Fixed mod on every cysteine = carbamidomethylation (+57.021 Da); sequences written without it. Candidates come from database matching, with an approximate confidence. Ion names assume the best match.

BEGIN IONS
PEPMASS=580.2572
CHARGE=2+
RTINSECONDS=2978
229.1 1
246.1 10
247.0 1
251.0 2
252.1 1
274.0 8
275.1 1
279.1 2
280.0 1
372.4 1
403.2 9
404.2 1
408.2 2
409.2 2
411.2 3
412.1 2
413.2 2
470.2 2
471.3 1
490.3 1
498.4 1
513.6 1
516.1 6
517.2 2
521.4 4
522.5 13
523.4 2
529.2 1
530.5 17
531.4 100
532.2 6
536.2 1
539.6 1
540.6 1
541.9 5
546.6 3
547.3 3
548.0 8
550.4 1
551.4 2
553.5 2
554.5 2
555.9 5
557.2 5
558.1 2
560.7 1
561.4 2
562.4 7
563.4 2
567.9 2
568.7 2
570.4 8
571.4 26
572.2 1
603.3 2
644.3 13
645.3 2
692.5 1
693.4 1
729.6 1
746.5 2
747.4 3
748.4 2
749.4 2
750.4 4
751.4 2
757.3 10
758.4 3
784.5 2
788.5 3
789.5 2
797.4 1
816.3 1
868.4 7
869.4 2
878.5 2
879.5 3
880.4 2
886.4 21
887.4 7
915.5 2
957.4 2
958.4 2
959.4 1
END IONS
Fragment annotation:
- 531.4: prec-H3PO4^2
- 571.4: prec-H2O^2
- 886.4: y8
- 644.3: y6
- 246.1: a2 or y2
- 757.3: y7
- 403.2: b3
- 274.0: b2
- 868.4: y8-H2O
- 887.4: y8 M+1
- 516.1: b4
- 557.2: y5
- 747.4: b7
- 758.4: y7 M+1
- 788.5: y8-H3PO4
- 470.2: y4
- 645.3: y6 M+1
- 558.1: y5 M+1
- 517.2: b4 M+1
- 279.1: y5^2
- 748.4: b7 M+1
- 789.5: y8-H3PO4 M+1
- 404.2: b3 M+1
- 816.3: b8-H3PO4
- 471.3: y4 M+1
Leading candidate: CIELSSGS(ph)VK (prob. 0.98)
PTMs: phosphorylation on S8
Molecular formula: C44H79N12O20PS
Theoretical neutral mass: 1158.4992 Da
Mass error: +0.6 ppm
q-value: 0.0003
Measured neutral mass: 1158.500 Da

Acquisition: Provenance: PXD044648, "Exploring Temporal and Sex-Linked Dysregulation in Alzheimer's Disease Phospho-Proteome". Species sampled: Mus musculus. Sample conditions: material: hippocampus; time: 9 months of age; extract: TiO2-enriched phosphopeptides. Proteins were cut into peptides with trypsin. Acquisition: CID on LTQ Orbitrap Elite. Fragment tolerance: 0.5 m/z.